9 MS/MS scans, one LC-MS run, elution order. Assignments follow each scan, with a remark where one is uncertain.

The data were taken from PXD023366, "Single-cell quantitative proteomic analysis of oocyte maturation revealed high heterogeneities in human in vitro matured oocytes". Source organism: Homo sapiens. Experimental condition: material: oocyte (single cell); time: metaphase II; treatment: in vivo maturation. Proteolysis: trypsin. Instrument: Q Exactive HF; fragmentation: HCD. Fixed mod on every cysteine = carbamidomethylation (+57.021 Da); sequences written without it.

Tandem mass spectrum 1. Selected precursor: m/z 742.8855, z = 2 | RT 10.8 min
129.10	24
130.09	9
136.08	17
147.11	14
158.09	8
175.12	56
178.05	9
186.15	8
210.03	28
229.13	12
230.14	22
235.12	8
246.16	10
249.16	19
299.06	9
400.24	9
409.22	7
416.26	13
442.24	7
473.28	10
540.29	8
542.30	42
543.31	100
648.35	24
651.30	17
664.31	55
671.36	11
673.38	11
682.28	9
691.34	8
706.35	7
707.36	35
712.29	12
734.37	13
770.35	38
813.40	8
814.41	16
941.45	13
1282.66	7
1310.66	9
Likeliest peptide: KGKEWQGVYYAR 90%
Mass error: -0.5 ppm | Organism: Homo sapiens
Fragment matches: imm(Y) = 136.08, y1-NH3 = 158.09, y1 = 175.12, y2-NH3 = 229.13, y2 = 246.16, y3 = 409.22, precursor-NH3(2+) = 734.37, a11 = 1282.66, b11 = 1310.66

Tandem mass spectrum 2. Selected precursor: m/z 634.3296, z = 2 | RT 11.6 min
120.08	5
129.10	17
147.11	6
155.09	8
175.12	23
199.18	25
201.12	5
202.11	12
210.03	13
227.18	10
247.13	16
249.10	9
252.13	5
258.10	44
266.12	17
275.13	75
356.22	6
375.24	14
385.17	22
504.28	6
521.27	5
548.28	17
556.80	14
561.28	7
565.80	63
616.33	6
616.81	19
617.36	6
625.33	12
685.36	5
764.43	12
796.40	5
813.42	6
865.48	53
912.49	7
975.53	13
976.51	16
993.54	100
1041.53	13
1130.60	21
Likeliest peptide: HHQTFLESIR 99%
Mass error: -1.8 ppm | Organism: Homo sapiens
Fragment matches: imm(F) = 120.08, y1 = 175.12, int(SI) = 201.12, a2 = 247.13, int(HQ) = 266.12, b2 = 275.13, y3 = 375.24, b3-H2O = 385.17, y4 = 504.28, y9-H2O(2+) = 556.80, y9(2+) = 565.80, y5 = 617.36, precursor-H2O(2+) = 625.33, y6 = 764.43, y7 = 865.48, y8-H2O = 975.53, y8-NH3 = 976.51, y8 = 993.54, y9 = 1130.60

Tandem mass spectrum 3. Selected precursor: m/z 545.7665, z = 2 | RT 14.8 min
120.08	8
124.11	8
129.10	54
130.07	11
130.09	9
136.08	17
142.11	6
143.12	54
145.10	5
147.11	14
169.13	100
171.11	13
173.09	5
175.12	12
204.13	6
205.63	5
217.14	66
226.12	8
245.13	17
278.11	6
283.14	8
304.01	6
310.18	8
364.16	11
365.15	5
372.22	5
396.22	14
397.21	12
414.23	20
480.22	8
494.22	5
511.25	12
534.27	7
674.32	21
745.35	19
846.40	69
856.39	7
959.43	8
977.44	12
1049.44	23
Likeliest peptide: LMTAYNSYK 99%
Mass error: +1.8 ppm | Organism: Homo sapiens
Fragment matches: y1-H2O = 129.10, y1-NH3 = 130.09, imm(Y) = 136.08, int(TA-CO) = 145.10, y1 = 147.11, int(TA) = 173.09, a2 = 217.14, b2 = 245.13, int(YN) = 278.11, y2 = 310.18, int(YNS) = 365.15, y3 = 397.21, y8-H2O(2+) = 480.22, y4-NH3 = 494.22, y4 = 511.25, y5 = 674.32, y6 = 745.35, y7 = 846.40, y8-H2O = 959.43, y8 = 977.44

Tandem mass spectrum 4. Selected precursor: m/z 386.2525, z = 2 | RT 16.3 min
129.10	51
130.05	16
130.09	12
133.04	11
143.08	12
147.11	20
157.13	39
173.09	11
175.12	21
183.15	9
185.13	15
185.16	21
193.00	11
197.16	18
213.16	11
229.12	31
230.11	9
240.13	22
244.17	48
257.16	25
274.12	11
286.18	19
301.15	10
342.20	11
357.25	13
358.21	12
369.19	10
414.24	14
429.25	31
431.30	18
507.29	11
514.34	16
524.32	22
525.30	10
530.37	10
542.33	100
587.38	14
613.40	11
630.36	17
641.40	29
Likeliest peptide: ALGKARR 25%; LAAKGRR 15%
Fragment matches under the best match: a2 = 157.13, y1 = 175.12, b2 = 185.13, y5 = 587.38

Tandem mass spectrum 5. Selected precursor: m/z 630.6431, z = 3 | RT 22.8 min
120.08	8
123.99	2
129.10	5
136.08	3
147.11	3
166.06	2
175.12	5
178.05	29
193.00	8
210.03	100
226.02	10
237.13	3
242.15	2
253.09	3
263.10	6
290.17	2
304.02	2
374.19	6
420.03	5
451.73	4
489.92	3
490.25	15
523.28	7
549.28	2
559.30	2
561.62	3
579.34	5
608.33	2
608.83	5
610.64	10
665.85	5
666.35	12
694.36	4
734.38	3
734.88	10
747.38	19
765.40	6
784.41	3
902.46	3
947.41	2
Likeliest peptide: LQM[+15.9949]EKGEDPVPTCLTR 90%
Mass error: +2.7 ppm
Fragment matches: y1 = 175.12, b2 = 242.15, y6(2+) = 374.19, y4 = 549.28, y6 = 747.38, b8 = 947.41

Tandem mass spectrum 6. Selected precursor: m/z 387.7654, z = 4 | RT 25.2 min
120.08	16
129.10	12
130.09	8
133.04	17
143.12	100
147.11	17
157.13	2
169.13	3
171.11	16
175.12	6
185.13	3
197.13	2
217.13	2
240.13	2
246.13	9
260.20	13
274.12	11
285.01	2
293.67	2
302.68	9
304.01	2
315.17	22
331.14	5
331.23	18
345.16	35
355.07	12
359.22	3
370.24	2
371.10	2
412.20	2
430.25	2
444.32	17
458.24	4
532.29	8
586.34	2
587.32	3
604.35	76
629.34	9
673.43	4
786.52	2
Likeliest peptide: KKPVPVLLGSLLKR 90%
Mass error: +2.5 ppm | Organism: Homo sapiens
Fragment matches: b2(2+) = 129.10, y1 = 175.12, y6 = 673.43, y7 = 786.52

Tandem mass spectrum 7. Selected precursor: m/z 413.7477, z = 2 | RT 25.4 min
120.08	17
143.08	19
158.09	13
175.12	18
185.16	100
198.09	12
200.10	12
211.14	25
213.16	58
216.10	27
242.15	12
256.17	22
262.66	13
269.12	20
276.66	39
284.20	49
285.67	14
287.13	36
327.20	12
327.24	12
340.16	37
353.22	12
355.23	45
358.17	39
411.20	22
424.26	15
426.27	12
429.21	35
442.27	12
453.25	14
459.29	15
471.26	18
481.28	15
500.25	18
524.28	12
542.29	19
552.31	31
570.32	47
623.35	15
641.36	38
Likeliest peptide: VNLPEVR 50%
Fragment matches: y1-NH3 = 158.09, y1 = 175.12, b3 = 327.20, b4 = 424.26

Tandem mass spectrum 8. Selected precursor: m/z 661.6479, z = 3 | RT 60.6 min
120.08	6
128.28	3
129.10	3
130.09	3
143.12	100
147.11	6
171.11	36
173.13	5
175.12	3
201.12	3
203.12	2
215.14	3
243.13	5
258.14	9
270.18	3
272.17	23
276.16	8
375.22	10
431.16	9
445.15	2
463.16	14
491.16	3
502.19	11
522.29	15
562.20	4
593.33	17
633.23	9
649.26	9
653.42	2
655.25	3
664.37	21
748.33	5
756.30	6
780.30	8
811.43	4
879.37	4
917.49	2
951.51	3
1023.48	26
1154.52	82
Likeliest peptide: LEILGLEECGLTSTCCK 90%
Mass error: +3.0 ppm | Organism: Homo sapiens
Fragment matches: y1-H2O = 129.10, y1-NH3 = 130.09, y1 = 147.11, a2 = 215.14, b2 = 243.13, y5 = 655.25, y6 = 756.30

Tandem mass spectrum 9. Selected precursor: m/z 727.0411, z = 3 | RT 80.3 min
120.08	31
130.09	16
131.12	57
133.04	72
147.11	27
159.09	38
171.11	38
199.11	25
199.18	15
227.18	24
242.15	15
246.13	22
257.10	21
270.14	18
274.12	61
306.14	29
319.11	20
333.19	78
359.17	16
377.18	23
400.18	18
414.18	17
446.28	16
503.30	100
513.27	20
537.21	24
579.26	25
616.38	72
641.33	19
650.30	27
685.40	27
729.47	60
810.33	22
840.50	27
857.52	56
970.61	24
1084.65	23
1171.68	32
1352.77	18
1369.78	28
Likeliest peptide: LCSAFACPTSNLQIIGLWK 99%
Mass error: +2.2 ppm | Organism: Homo sapiens
Fragment matches: imm(F) = 120.08, y1-NH3 = 130.09, imm(C(cam)) = 133.04, y1 = 147.11, imm(W) = 159.09, int(IG) = 171.11, int(PT) = 199.11, int(II-CO) = 199.18, int(II) = 227.18, int(LQ) = 242.15, a2 = 246.13, b2 = 274.12, int(SAF) = 306.14, int(CSA) = 319.11, y2 = 333.19, int(SAFA) = 377.18, int(PTSN) = 400.18, b4-H2O = 414.18, y3 = 446.28, y4 = 503.30, int(PTSNL) = 513.27, b5 = 579.26, y5 = 616.38, int(PTSNLQ) = 641.33, b6 = 650.30, y12(2+) = 685.40, y6 = 729.47, b7 = 810.33, y7-NH3 = 840.50, y7 = 857.52, y8 = 970.61, y9 = 1084.65, y10 = 1171.68, y12-NH3 = 1352.77, y12 = 1369.78